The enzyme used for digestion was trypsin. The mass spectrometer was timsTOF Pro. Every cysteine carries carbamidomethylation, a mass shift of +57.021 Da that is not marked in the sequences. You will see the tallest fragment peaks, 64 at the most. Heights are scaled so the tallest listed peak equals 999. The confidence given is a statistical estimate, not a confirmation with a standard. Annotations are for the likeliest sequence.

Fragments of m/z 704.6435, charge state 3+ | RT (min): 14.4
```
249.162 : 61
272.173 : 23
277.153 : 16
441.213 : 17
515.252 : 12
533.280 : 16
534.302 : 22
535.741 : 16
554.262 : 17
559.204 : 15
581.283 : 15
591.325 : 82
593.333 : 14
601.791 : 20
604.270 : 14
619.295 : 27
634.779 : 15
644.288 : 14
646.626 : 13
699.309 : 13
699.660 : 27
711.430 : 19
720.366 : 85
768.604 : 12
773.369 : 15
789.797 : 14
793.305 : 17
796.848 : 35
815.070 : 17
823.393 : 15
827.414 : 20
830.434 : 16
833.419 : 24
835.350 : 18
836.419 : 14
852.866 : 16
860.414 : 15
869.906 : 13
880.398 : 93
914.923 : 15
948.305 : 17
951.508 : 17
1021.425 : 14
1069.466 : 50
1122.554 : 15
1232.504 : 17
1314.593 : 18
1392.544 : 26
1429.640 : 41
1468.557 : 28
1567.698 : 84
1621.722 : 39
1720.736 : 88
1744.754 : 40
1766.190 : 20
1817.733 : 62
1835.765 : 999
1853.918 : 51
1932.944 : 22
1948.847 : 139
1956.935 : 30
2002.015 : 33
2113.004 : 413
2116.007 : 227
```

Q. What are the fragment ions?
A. y2 +PR at 272.173 | y4 +YV at 534.302 | y5 +G at 591.325 | y6 +E at 720.366 | y7 +C at 880.398 | y13 at 1720.736 | y14 +D at 1835.765 | y15 +I at 1948.847 | b2 +YI at 277.153 | b8 at 1069.466 | b10 +YC at 1392.544 | a2 at 249.162

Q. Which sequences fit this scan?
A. YIDEYRNDYCEGYVPR, probability 99%

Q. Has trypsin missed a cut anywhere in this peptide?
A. 1, on the C-terminal side of R6.